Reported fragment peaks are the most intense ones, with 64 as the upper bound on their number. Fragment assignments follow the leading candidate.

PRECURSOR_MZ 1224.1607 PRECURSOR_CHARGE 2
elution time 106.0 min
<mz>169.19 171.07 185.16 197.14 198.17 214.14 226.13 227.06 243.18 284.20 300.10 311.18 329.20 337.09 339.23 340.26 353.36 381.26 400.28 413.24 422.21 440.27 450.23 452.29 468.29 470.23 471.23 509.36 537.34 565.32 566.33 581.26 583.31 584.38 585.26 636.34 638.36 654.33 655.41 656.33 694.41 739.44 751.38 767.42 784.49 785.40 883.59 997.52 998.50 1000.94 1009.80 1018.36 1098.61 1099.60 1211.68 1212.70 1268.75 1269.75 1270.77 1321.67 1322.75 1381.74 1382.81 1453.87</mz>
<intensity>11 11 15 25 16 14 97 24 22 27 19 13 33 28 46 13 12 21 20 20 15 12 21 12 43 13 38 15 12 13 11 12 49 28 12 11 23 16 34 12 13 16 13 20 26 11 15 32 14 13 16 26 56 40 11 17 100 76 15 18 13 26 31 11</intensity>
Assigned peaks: b2 at 171.07; b3 at 284.20; y3-H2O at 311.18; y3 at 329.20; y4 at 400.28; b4 at 413.24; y5 at 471.23; y6 at 584.38; y6 isotope at 585.26; b6 at 638.36; y7 at 655.41; y7 isotope at 656.33; b7 at 751.38; y8-NH3 at 767.42; y8 at 784.49; y8 isotope at 785.40; y9 at 883.59; y10 at 997.52; y10 isotope at 998.50; y11 at 1098.61; y11 isotope at 1099.60; y12 at 1211.68; y13 at 1268.75; y13 isotope at 1269.75; y14 at 1381.74
Sequence: IGIEPQIEDALGLTNVEAIAAGPR
Confidence in the match: 99%
Other candidates: none
Molecular formula: C107H179N29O36; Monoisotopic mass: 2446.3068 Da; Backbone bonds with an ion: 17 of 23; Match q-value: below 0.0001; Observed mass: 2446.307 Da; Order taken from the database: I1-G2, P5-Q6, E8-A10, G22-R24

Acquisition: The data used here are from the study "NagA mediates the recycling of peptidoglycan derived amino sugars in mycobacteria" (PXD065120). In terms of species, the sample is from Mycolicibacterium smegmatis. Recorded for this sample: material: whole cells; medium: Middlebrook 7H9; time: mid-exponential phase (OD600 0.8); genotype: nagA deletion mutant. For digestion, trypsin was used. The spectra were recorded on Orbitrap Fusion. Fragment tolerance: 0.5 m/z.